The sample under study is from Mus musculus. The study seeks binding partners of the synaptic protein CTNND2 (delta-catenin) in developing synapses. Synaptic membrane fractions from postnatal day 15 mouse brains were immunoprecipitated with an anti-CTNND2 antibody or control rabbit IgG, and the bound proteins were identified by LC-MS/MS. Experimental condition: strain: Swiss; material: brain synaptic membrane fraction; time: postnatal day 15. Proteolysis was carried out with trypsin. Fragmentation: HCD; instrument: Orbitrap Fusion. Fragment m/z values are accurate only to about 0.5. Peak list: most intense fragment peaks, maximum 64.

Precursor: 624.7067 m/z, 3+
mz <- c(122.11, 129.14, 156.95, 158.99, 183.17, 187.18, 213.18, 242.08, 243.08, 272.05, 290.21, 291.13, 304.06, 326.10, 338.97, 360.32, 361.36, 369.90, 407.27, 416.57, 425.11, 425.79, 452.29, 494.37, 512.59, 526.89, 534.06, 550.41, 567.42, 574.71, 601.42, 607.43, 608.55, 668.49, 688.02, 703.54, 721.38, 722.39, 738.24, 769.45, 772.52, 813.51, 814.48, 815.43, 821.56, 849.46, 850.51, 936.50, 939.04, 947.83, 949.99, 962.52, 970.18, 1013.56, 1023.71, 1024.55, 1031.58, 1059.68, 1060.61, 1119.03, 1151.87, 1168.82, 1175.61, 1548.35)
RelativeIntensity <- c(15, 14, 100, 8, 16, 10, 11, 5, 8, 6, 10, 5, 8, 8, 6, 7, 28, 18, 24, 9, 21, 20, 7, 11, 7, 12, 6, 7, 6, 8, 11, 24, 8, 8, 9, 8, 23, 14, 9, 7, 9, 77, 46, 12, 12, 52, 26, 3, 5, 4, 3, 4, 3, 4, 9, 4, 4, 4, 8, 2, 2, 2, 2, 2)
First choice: (-17.03)-QLRLINQPLPDLKNVK [strong]
Molecular formula: C85H146N24O23
Monoisotopic mass: 1871.0993 Da
Bonds covered: 7 of 15
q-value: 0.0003
Organism: Mus musculus
Stretches of unproven order: Q1-L4, P8-L9, P10-D11, L12-K13, N14-K16
Peak identities:
129.14: y(1)-H2O+
360.32: y(3)+
361.36: b(6)++
407.27: y(7)++
494.37: b(4)+
512.59: y(9)++
567.42: y(10)-H2O++
601.42: y(5)+
607.43: b(5)+
608.55: b(5)+ isotope
721.38: b(6)+
722.39: b(6)+ isotope
813.51: y(7)+
814.48: y(7)+ isotope
821.56: a(7)+
849.46: b(7)+
850.51: b(7)+ isotope
1023.71: y(9)+
1024.55: y(9)+ isotope
1059.68: b(9)+
1151.87: y(10)+